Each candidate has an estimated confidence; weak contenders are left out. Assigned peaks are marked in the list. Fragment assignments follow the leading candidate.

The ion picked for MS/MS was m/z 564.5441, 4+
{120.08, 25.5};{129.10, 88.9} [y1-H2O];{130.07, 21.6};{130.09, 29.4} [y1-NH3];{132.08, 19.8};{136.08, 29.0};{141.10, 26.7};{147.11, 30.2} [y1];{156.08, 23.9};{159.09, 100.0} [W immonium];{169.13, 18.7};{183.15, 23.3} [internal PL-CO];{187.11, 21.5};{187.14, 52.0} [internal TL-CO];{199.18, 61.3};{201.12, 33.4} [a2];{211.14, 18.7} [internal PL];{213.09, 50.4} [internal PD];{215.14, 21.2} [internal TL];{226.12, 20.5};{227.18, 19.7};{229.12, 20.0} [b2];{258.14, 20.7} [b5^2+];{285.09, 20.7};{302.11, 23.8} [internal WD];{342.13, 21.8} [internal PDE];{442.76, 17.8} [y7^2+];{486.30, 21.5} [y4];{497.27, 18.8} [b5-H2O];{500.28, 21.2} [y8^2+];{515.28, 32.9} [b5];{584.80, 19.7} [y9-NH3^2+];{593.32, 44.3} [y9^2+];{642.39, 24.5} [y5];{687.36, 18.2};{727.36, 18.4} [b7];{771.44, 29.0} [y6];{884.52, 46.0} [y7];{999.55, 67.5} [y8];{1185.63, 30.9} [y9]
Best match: LDKGTPDETLWDLERPLEK
Estimated confidence: near certain
Other possibilities: nothing close
Calculated monoisotopic mass: 2254.1481 Da | Mass error: -0.4 ppm | Explained intensity: 74% | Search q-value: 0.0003 | From protein: threonine--tRNA ligase (AA0117_g922, A0A177DXJ8) | Location: 127-145 | Neutral mass: 2254.147 Da | Order taken from the database: L1-D2, K3-T5, P6-D7, E8-L10, P16-E18

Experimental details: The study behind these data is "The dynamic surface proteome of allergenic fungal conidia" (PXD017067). Experimental condition: organism: Alternaria alternata; material: resting conidia. Proteins were cut into peptides with trypsin. Tandem mass spectra were obtained on Q Exactive.